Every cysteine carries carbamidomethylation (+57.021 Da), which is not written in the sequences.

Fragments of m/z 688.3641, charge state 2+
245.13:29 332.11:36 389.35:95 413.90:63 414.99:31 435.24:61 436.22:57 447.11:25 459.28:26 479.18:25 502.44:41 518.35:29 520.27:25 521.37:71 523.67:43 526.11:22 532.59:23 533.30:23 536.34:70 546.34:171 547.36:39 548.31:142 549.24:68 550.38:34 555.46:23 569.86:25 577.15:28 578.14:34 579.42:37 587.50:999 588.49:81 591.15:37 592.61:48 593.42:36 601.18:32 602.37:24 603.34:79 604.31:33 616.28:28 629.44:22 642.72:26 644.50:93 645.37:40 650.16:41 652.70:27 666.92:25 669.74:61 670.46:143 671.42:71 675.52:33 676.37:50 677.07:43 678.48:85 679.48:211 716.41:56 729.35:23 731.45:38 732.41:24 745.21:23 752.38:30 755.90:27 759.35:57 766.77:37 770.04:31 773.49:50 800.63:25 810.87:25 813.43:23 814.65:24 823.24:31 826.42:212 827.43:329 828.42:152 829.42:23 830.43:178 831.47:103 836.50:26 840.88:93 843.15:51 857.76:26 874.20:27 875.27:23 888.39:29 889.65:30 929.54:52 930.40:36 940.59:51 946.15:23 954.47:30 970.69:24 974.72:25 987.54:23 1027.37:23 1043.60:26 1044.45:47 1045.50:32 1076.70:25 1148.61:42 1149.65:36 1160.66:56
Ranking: {"SDPFVNLTIGGQK": "confident, 99%"}
Modified residues: none; Backbone bonds with an ion: 9 of 12; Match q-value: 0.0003; Precursor neutral mass: 1374.714 Da
Assignments: 332.11 [y3 +GQK] | 389.35 [y4 +G] | 502.44 [y5 +I] | 603.34 [y6 +T] | 716.41 [y7 +L] | 830.43 [y8 +N] | 929.54 [y9 +V] | 1076.70 [y10 +F] | 587.50 [y11^2 +P] | 546.34 [b5] | 773.49 [b7 +NL] | 987.54 [b9 +TI] | 518.35 [a5] | 679.48 [precursor-18^2] | 547.36 [b5 13C] | 604.31 [y6 13C] | 831.47 [y8 13C] | 930.40 [y9 13C]

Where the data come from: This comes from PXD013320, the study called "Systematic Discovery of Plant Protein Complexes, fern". The sample comes from Ceratopteris richardii. Sample conditions: run type: fraction series; material: frond extract; extract: native extract, size exclusion chromatography. The peptides come from proteins digested with trypsin. The instrument used was Orbitrap Fusion. Fragment tolerance: 0.5 m/z.